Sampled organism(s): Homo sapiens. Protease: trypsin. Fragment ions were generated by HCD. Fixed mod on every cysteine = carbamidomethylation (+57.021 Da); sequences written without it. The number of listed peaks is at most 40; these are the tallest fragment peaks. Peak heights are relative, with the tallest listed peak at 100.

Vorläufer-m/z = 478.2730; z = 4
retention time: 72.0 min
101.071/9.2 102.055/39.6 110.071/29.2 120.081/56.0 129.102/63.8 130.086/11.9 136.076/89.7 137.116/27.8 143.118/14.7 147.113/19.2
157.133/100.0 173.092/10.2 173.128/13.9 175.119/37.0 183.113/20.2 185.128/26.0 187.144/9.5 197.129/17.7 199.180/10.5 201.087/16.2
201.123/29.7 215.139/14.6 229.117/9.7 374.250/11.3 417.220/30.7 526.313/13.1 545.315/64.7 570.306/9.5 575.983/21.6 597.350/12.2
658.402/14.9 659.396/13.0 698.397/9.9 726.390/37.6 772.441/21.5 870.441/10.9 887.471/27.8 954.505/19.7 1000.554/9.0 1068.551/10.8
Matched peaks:
175.119 → y_1
417.220 → y_3
545.315 → y_4
658.402 → y_5
772.441 → y_6
887.471 → y_7
1000.554 → y_8
575.983 → y_14^3
185.128 → b_2
870.441 → y_7-NH3
157.133 → a_2
526.313 → internal QRLQ
101.071 → imm Q
102.055 → imm E
First choice: AIQRLQAEIDNIKNQR (99%)
Molecular formula: C80H140N28O26 | Calculated mass: 1909.0494 Da | Matched intensity: 42% | Backbone bonds with an ion: 8 of 15 | Protein's organism: Homo sapiens | Stretches of unproven order: A1-I2, Q3-E8, N14-Q15